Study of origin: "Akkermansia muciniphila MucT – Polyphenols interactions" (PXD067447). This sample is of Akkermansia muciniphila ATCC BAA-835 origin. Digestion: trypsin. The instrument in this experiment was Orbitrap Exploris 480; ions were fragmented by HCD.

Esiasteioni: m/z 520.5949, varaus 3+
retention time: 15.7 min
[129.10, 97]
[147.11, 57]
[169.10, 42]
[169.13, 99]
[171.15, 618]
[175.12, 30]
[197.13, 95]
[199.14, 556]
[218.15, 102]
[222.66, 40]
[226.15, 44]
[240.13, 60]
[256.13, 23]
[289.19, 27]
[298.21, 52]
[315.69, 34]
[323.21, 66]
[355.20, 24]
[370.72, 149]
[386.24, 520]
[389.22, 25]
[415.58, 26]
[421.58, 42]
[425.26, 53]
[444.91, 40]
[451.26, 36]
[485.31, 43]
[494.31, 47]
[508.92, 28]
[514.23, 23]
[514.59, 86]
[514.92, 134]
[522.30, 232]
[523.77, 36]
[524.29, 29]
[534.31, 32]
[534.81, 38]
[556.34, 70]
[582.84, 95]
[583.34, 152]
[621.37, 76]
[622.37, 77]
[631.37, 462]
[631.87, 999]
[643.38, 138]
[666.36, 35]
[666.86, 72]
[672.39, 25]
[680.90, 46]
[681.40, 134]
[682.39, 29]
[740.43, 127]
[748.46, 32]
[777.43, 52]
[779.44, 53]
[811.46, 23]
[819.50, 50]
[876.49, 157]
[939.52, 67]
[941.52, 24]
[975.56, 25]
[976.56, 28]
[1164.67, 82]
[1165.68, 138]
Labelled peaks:
m/z 175.12: y1 +R
m/z 222.66: y3++ +RL
m/z 315.69: y5++ +AD
m/z 523.77: y8++ +WTE
m/z 514.23: b4
m/z 514.59: parent-H2O+++
m/z 514.92: parent-NH3+++
Peptide call: QNRDWTEADRLR (good)
Chemical formula: C64H102N24O22 | Precursor error: +1.8 ppm | Explained intensity: 6% | Backbone bonds with an ion: 4 of 11 | Measured neutral mass: 1558.763 Da
Probably co-isolated: VVVPPKGAAPSAVPAAK (3+), giving y1 147.11, b2 199.14, y2 218.15, y3 289.19, b3 298.21, y4 386.24, y5 485.31, y6 556.34, y7 643.38, y8 740.43, y9 811.46, b9 819.50, y11 939.52, y13 1164.67